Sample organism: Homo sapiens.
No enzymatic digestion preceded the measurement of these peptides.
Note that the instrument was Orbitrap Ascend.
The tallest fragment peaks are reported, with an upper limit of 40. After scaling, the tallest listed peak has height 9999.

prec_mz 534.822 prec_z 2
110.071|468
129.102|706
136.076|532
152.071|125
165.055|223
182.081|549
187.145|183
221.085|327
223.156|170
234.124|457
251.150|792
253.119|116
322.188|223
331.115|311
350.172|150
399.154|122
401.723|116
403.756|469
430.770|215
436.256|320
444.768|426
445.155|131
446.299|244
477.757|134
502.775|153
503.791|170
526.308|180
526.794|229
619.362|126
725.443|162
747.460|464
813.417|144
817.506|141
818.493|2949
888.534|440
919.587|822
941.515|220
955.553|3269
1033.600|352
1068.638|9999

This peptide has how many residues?
9 residues in total.

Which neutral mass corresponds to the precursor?
Taking the proton mass 1.00728 off the m/z and then multiplying by 2 gives 1067.629 Da.

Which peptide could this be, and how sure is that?
IHAKRVTIM, 99%

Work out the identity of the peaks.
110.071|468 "immonium H"
129.102|706 "n/a"
136.076|532 "n/a"
152.071|125 "n/a"
165.055|223 "n/a"
182.081|549 "n/a"
187.145|183 "n/a"
221.085|327 "n/a"
223.156|170 "a(2)"
234.124|457 "n/a"
251.150|792 "b(2)"
253.119|116 "n/a"
322.188|223 "b(3)"
331.115|311 "n/a"
350.172|150 "n/a"
399.154|122 "n/a"
401.723|116 "n/a"
403.756|469 "b(7)++"
430.770|215 "n/a"
436.256|320 "n/a"
444.768|426 "n/a"
445.155|131 "n/a"
446.299|244 "n/a"
477.757|134 "n/a"
502.775|153 "n/a"
503.791|170 "n/a"
526.308|180 "parent-NH3++"
526.794|229 "n/a"
619.362|126 "y(5)"
725.443|162 "n/a"
747.460|464 "y(6)"
813.417|144 "n/a"
817.506|141 "n/a"
818.493|2949 "y(7)"
888.534|440 "n/a"
919.587|822 "b(8)"
941.515|220 "n/a"
955.553|3269 "y(8)"
1033.600|352 "n/a"
1068.638|9999 "parent"